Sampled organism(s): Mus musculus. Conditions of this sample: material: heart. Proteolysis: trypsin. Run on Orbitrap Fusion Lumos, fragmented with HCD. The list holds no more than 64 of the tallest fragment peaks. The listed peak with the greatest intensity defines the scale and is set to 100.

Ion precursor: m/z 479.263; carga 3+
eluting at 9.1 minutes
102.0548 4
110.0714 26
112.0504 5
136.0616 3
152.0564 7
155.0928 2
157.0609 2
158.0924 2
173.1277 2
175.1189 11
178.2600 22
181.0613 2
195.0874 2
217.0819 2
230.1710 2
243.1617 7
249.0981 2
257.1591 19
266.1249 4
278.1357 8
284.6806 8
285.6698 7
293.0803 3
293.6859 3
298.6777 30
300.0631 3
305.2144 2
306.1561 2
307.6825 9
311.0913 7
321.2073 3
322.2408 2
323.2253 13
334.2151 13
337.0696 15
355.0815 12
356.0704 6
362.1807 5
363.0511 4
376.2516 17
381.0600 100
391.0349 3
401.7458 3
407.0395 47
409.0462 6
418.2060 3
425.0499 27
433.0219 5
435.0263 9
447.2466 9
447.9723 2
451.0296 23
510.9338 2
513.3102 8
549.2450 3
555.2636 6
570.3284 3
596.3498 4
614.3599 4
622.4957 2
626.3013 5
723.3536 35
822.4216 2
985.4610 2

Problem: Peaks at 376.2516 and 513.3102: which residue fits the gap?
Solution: That is a gap of 137.0586, so it matches histidine (H) (residue mass 137.0589).

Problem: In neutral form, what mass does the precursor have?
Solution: Result 1434.767 Da; calc: (m/z − 1.00728) × 3.

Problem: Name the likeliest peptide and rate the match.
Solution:
1. [+304.2071]-AHTVPAHQDR, probability 99%

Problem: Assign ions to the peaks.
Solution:
110.0714  imm H
158.0924  y1-NH3
175.1189  y1
257.1591  b2++
278.1357  y4++
298.6777  b3-H2O++
305.2144  cleaved tag
306.1561  int. PAH
307.6825  b3++
362.1807  y6++
376.2516  b1
418.2060  y3
513.3102  b2
549.2450  int. PAHQD
555.2636  y4
596.3498  b3-H2O
614.3599  b3
626.3013  y5
723.3536  y6
822.4216  y7

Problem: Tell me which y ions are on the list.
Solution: y1, y3, y4, y5, y6 and y7.

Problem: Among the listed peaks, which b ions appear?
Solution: b1, b2 and b3.

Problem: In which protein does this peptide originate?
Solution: Holocytochrome c-type synthase (Hccs, P53702), residues 54 to 63.

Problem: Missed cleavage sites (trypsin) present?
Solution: There are none.